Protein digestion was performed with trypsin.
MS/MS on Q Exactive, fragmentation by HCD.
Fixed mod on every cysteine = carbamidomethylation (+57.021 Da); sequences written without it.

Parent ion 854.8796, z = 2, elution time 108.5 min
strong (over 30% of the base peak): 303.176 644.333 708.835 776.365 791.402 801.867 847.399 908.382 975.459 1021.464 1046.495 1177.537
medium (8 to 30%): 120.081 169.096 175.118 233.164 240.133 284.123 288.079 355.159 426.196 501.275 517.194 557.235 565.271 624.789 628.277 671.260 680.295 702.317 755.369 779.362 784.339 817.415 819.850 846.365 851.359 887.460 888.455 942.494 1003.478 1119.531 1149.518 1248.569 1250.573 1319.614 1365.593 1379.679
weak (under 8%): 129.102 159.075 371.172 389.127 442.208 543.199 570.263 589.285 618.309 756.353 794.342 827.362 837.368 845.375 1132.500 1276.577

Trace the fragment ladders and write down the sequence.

In neutral form, the 2+ precursor at m/z 854.8796 has a mass of 1707.745 Da.

Reading the y ions from the C-terminus, with water plus a proton (19.018) as the start:
y1 175.118: +156.100 = R
y2 303.176: +128.058 = Q
y4 565.271: +262.095 = a gap that fits D + F, or M + M (order open)
y5 680.295: +115.024 = D
y6 794.342: +114.047 = N
y7 851.359: +57.017 = G
y8 908.382: +57.023 = G
y9 1021.464: +113.082 = L/I
y10 1149.518: +128.054 = Q
y11 1250.573: +101.055 = T
y12 1365.593: +115.020 = D
Step from the last y ion to MH+: 343.16 = a stretch that the mass alone does not identify

Together the steps give [343.16]DTQLGGND[262.095]QR, with each open stretch written as its mass. Each L may be isoleucine.

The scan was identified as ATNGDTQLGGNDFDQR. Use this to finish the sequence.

343.16 Da is ATNG, whose residues add up to 343.149.
262.095 Da is FD, whose residues add up to 262.095.
Its calculated mass is 1707.745 Da, and the precursor gives 1707.745.

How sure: 0.99
Peak identities: 120.081 (imm(F)), 175.118 (y1), 303.176 (y2), 543.199 (b6-NH3), 565.271 (y4), 671.260 (b7-NH3), 680.295 (y5), 784.339 (b8-NH3), 794.342 (y6), 846.365 (parent-NH3++), 851.359 (y7), 908.382 (y8), 1021.464 (y9), 1132.500 (y10-NH3), 1149.518 (y10), 1250.573 (y11), 1365.593 (y12)